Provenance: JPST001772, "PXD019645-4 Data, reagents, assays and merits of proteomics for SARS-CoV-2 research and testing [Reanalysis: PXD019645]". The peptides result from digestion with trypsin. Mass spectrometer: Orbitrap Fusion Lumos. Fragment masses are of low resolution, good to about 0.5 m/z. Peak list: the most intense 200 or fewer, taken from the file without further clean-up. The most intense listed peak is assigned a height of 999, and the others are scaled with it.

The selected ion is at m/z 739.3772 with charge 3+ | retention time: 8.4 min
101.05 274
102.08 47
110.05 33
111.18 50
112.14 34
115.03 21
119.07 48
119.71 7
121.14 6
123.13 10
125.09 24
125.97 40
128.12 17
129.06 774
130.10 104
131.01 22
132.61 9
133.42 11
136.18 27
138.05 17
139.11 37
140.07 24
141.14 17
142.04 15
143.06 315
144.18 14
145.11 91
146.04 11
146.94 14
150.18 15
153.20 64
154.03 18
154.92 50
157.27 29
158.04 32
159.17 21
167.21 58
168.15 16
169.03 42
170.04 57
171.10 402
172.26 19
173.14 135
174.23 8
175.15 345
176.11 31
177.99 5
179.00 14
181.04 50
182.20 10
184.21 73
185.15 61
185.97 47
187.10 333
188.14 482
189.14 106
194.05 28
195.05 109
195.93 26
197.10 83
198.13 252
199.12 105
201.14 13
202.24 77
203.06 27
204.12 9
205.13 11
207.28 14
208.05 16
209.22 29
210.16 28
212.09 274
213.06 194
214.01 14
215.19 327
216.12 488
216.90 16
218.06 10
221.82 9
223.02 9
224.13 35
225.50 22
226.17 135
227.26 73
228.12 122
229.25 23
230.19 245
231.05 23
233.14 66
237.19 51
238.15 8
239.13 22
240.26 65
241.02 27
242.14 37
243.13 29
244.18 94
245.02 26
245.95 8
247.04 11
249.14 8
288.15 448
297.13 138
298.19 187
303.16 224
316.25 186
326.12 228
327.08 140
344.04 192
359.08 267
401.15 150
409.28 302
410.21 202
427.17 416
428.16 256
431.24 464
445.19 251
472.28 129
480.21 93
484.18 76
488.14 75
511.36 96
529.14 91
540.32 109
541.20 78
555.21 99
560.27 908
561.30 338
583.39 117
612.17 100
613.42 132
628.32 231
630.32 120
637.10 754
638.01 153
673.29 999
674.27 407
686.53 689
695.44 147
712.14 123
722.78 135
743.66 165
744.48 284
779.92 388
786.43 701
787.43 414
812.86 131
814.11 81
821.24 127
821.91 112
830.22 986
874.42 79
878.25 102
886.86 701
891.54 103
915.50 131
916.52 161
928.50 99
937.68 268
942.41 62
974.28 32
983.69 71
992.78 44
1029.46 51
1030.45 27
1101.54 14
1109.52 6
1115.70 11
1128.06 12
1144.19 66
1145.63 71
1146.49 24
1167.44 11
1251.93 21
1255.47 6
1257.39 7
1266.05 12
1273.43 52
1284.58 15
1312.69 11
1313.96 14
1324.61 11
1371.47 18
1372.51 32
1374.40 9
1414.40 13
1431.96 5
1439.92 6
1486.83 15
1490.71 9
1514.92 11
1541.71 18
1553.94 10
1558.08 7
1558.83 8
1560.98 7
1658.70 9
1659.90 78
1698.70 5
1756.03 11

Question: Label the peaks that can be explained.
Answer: [(175.15, "y1 +R"), (303.16, "y2 +Q"), (431.24, "y3 +Q"), (560.27, "y4 +E"), (673.29, "y5 +I"), (786.43, "y6 +I"), (915.50, "y7 +E"), (1029.46, "y8 +N"), (637.10, "y10++ +KD"), (686.53, "y11++ +V"), (830.22, "y14++ +TAD"), (886.86, "y15++ +L"), (216.12, "b2 +NT"), (344.04, "b3 +Q"), (445.19, "b4 +T"), (198.13, "b2-H2O"), (326.12, "b3-H2O"), (427.17, "b4-H2O"), (540.32, "b5-H2O"), (188.14, "a2"), (316.25, "a3"), (628.32, "y10-NH3++ or y10-H2O++"), (561.30, "y4 isotope"), (674.27, "y5 isotope"), (787.43, "y6 isotope"), (1030.45, "y8 isotope")]

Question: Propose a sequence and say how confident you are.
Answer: NTQTLTADVKDNEIIEQQR
How sure: 0.99

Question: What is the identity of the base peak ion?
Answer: The annotation at m/z 673.29 is y5, which stands for the last 5 residues (IEQQR), charge 1+.